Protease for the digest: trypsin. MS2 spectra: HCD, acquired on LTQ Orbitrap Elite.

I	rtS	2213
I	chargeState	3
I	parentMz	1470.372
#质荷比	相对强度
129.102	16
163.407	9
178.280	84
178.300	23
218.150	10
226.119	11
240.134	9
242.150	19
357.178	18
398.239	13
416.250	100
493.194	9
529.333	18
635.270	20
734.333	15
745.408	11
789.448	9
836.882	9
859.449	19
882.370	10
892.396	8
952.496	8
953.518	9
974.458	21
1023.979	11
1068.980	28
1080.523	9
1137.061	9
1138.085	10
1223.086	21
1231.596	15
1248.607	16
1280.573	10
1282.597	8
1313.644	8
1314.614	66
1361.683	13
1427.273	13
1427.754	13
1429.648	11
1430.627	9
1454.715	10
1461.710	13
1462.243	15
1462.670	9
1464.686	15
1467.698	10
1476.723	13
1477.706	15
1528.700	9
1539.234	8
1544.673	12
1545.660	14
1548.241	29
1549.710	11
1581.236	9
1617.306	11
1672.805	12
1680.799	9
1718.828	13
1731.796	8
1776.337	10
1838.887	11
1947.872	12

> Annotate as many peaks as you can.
[(218.150, "y(2)"), (416.250, "y(4)"), (529.333, "y(5)"), (745.408, "y(7)"), (859.449, "y(8)"), (1314.614, "y(12)"), (1429.648, "y(13)"), (1544.673, "y(14)"), (836.882, "y(15)++"), (1947.872, "y(17)"), (974.458, "y(17)++"), (1023.979, "y(18)++"), (1080.523, "y(19)++"), (1137.061, "y(20)++"), (1223.086, "y(22)++"), (1581.236, "y(28)++"), (1680.799, "y(30)++"), (242.150, "b(2)"), (357.178, "b(3)"), (635.270, "b(5)"), (734.333, "b(6)"), (1248.607, "b(11)"), (1361.683, "b(12)"), (1476.723, "b(13)"), (1718.828, "b(15)"), (1068.980, "b(19)++"), (1231.596, "b(22)++"), (1548.241, "b(27)++"), (129.102, "y(1)-H2O"), (398.239, "y(4)-H2O"), (892.396, "y(16)-NH3++"), (1539.234, "b(27)-H2O++"), (1464.686, "parent-NH3+++"), (493.194, "internal DYDV")]

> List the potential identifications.
IQDYDVSLDKALDELMDGDIIVFQKDDPENDNSELPTAK
Estimated probability: 0.99

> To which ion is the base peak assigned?
The ion at m/z 416.250 is y(4), corresponding to the last 4 residues (PTAK), charge 1+.

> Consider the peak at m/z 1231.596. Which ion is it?
m/z 1231.596 = b(22)++; the first 22 residues (IQDYDVSLDKALDELMDGDIIV), charge 2+.

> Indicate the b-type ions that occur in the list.
b2, b3, b5, b6, b11, b12, b13, b15, b19, b22 and b27.

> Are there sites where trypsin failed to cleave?
Yes, 2: after K10 and K25.